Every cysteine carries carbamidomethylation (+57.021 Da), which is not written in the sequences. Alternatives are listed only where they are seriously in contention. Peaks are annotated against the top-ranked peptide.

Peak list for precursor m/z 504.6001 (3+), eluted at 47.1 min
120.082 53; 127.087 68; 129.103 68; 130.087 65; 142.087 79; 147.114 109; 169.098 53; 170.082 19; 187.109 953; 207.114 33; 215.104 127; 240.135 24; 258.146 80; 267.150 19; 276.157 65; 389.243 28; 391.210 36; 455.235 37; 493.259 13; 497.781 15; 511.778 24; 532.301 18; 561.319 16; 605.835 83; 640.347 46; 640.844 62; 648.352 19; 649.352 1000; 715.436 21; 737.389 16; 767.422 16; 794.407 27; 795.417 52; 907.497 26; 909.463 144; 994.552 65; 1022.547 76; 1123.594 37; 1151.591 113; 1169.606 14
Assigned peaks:
- 120.082: immonium F
- 129.103: y1-H2O
- 130.087: y1-NH3
- 147.114: y1
- 187.109: a2
- 215.104: b2
- 258.146: y2-H2O
- 276.157: y2
- 389.243: y3
- 391.210: internal-SFR
- 532.301: y9++
- 605.835: y10++
- 640.347: y11-H2O++
- 640.844: y11-NH3++
- 649.352: y11++
- 737.389: y6
- 794.407: y7
- 907.497: y8
Top candidate: DVSFRLGSFNLEK [99%]
Mods: none
Formula: C68H106N18O21
Error: +0.3 ppm
Matched intensity: 75%
Cleavages seen: 9 of 12
Observed mass: 1510.778 Da

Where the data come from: The sample derives from Homo sapiens. The digesting enzyme was trypsin. Fragmentation was done with HCD.